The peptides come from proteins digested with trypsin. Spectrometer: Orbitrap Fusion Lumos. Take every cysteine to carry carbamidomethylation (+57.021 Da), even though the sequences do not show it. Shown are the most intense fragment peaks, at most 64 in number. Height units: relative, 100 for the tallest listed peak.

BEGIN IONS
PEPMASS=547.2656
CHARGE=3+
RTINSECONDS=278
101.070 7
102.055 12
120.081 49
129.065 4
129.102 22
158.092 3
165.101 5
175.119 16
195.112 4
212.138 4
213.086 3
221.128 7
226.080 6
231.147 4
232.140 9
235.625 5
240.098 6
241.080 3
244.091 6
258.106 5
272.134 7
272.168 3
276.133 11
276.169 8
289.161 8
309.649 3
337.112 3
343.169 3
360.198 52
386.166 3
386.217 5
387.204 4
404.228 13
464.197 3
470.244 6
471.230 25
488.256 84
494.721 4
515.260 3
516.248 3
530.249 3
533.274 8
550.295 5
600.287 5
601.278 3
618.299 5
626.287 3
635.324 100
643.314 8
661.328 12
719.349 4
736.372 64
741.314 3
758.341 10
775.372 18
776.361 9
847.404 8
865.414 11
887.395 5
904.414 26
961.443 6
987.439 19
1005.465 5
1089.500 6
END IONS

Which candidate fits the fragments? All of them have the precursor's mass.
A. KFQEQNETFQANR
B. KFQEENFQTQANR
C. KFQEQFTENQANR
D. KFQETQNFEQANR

A. Matched b and y ions stand at 14 for A, 8 for B, 8 for C and 7 for D.

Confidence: very high
Labelled peaks: 635.324 y5, 488.256 y4, 736.372 y6, 360.198 y3, 120.081 immonium F, 904.414 b7, 471.230 y4-NH3, 775.372 b6, 175.119 y1, 404.228 b3, 661.328 b5, 102.055 immonium E, 865.414 y7, 276.133 internal-FQ, 758.341 b6-NH3, 533.274 b4, 847.404 y7-H2O, 276.169 b2, 643.314 b5-H2O, 289.161 y2, 272.134 y2-NH3, 101.070 immonium Q, 1089.500 y9-H2O, 961.443 y8-H2O, 226.080 internal-NE-H2O, 244.091 internal-NE, 470.244 y4-H2O, 240.098 internal-QE-H2O, 386.217 b3-H2O, 618.299 y5-NH3, 258.106 internal-QE, 1005.465 b8, 887.395 b7-NH3, 387.204 b3-NH3, 719.349 y6-NH3, 494.721 b8-NH3^2, 158.092 y1-NH3, 515.260 b4-H2O, 343.169 y3-NH3, 386.166 internal-QEQ, 309.649 y5-NH3^2, 516.248 b4-NH3